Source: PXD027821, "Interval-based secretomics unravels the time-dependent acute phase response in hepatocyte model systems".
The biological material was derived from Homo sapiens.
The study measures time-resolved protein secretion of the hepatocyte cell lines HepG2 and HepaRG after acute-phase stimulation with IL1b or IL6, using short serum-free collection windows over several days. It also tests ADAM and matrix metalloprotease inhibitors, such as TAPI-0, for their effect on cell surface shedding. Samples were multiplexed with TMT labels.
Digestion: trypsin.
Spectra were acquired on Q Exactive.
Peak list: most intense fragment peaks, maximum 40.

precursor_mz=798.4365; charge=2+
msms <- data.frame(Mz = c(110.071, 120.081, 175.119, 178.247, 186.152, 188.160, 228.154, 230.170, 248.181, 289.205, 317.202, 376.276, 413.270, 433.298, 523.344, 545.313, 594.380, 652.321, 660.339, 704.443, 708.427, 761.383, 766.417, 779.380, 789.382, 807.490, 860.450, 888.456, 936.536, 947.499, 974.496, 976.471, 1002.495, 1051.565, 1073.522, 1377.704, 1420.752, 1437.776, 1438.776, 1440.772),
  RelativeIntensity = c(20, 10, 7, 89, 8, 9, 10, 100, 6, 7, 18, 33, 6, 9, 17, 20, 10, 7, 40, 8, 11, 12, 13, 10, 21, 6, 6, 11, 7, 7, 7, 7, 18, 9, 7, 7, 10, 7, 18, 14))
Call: (tmt)-SLDDEVNAFK(tmt)
Confidence: 99%
PTMs: a TMT 6/10/11-plex tag on the N-terminus and a TMT 6/10/11-plex tag on K10
Chemical formula: C65[13C]8H116N14[15N]2O23
Calculated monoisotopic mass: 1594.8608 Da
Share of listed intensity explained: 58%
Bonds covered: 8 of 9
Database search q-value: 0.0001
From protein: Septin-6 (SEPTIN6, Q14141)
Observed mass: 1594.858 Da
Identified fragments: 120.081 imm(F), 230.170 intact tag, 289.205 a1+, 317.202 b1+, 376.276 y1+, 523.344 y2+, 545.313 b3+, 594.380 y3+, 660.339 b4+, 708.427 y4+, 761.383 a5+, 789.382 b5+, 807.490 y5+, 860.450 a6+, 888.456 b6+, 936.536 y6+, 974.496 a7+, 1002.495 b7+, 1051.565 y7+, 1073.522 b8+